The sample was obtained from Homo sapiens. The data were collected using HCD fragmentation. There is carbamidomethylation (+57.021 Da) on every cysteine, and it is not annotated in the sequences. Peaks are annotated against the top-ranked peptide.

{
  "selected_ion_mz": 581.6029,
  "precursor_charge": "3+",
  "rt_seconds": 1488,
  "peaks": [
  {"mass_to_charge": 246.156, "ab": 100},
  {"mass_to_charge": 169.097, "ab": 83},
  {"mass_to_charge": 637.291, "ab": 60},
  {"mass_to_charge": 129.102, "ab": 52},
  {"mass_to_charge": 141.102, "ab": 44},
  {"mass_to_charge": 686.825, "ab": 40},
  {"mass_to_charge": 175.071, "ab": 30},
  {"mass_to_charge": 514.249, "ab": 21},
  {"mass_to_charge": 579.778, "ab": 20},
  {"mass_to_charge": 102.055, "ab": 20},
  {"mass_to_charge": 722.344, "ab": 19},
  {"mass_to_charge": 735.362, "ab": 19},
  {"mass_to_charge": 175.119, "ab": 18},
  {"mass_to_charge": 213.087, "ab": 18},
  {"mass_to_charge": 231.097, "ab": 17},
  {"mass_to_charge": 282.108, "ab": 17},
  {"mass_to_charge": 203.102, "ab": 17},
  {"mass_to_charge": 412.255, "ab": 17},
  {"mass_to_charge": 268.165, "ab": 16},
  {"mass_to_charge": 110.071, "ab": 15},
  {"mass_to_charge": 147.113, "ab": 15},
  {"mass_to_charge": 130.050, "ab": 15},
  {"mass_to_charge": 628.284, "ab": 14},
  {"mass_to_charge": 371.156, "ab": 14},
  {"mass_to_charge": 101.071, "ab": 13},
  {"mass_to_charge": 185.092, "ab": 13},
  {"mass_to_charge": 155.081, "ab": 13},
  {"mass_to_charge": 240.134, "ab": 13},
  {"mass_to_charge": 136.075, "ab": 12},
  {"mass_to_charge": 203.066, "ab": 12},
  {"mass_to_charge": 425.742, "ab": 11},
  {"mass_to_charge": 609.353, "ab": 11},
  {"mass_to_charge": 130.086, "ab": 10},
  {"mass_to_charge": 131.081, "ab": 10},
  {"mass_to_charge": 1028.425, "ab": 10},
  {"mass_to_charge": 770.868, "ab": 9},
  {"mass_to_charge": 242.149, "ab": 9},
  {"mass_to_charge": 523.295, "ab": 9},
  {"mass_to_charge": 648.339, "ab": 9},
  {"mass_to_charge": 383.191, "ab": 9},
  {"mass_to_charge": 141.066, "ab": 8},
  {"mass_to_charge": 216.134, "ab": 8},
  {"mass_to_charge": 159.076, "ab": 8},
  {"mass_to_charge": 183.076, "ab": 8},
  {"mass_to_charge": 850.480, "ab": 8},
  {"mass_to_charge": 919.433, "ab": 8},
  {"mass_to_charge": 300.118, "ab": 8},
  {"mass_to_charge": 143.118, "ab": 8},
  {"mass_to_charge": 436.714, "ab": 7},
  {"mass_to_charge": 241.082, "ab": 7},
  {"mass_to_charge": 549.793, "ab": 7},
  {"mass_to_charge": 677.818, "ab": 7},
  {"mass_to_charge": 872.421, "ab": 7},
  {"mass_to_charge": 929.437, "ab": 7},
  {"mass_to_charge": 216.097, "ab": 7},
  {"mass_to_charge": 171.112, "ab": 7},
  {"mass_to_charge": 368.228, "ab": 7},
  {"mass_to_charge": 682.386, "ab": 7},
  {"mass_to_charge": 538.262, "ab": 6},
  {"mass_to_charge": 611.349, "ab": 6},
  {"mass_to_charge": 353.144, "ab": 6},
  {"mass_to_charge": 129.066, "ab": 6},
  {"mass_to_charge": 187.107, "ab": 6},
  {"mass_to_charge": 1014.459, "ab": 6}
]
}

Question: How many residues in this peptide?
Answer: Length: 18 residues.

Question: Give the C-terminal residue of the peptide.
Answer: It is arginine (R).

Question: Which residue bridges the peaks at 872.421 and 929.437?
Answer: Measured gap 57.016 versus residue mass 57.021: a match to glycine (G).

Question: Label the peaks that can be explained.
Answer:
internal GA-CO 101.071
immonium H 110.071
internal GA 129.066
internal TG-CO 131.081
internal TG-H2O 141.066
internal PA-CO 141.102
internal AV-CO 143.118
internal TG 159.076
internal PA 169.097
internal AV 171.112
a_2 175.071
y_1 175.119
internal SP 185.092
b_2 203.066
y_2 246.156
internal PAV 268.165
b_3-H2O 282.108
b_3 300.118
b_4-H2O 353.144
b_4 371.156
internal PAVN(deam) 383.191
y_8++ 436.714
y_16+++ 514.249
y_12++ 579.778
y_13-H2O++ 628.284
y_13++ 637.291
y_14-H2O++ 677.818
y_14++ 686.825
y_15++ 722.344
y_7 735.362
y_16++ 770.868
y_8 872.421
y_9 929.437

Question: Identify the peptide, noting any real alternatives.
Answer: DSPAVN(deam)GATGHSSSLDAR
Probability: 99%